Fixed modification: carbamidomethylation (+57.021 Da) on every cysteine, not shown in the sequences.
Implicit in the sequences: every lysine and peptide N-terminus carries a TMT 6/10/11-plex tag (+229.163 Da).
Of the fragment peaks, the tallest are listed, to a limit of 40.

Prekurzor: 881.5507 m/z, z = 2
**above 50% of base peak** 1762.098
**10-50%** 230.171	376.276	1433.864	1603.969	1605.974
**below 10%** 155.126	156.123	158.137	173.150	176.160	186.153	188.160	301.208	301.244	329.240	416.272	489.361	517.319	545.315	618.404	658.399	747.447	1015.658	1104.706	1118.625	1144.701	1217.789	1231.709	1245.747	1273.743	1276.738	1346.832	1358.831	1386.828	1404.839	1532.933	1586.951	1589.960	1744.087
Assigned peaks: y1 at 376.276, y2 at 489.361, y3 at 618.404, y4 at 747.447, y5 at 1104.706, y6 at 1217.789, y7 at 1346.832, y8 at 1433.864, b1 at 329.240, b2 at 416.272, b3 at 545.315, b4 at 658.399, b5 at 1015.658, b6 at 1144.701, b7 at 1273.743, b8 at 1386.828, a1 at 301.244, a3 at 517.319, a7 at 1245.747, a8 at 1358.831, precursor at 1762.098, cleaved tag at 230.171
Call: VSELKEELK (prob. 0.99)
Modifications: only the fixed ones
Formula: C71[13C]12H143N14[15N]3O23
Calculated mass: 1761.0856 Da
Cleavages seen: 8 of 8
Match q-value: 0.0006
Protein: Heterogeneous nuclear ribonucleoprotein U (HNRNPU, Q00839)
Protein positions: 13-21
Neutral mass: 1761.087 Da
Order not fixed by the main ion series: none

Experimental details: Sample source (organism): Homo sapiens. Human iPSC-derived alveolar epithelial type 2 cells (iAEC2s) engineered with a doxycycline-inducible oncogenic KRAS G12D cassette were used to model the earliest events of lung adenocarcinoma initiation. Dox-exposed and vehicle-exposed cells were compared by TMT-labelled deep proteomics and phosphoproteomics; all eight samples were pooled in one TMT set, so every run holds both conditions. Sample details: strain: iPSC line with NKX2-1 GFP and SFTPC tdTomato reporters; material: iPSC-derived alveolar epithelial type 2 cells; genotype: doxycycline-inducible KRAS G12D in AAVS1; extract: whole proteome; tmt mix: doxycycline vs vehicle. Proteins were proteolysed with trypsin. Analysis was carried out on Q Exactive HF-X. Charge deconvolution was applied to those fragments whose charge was readable.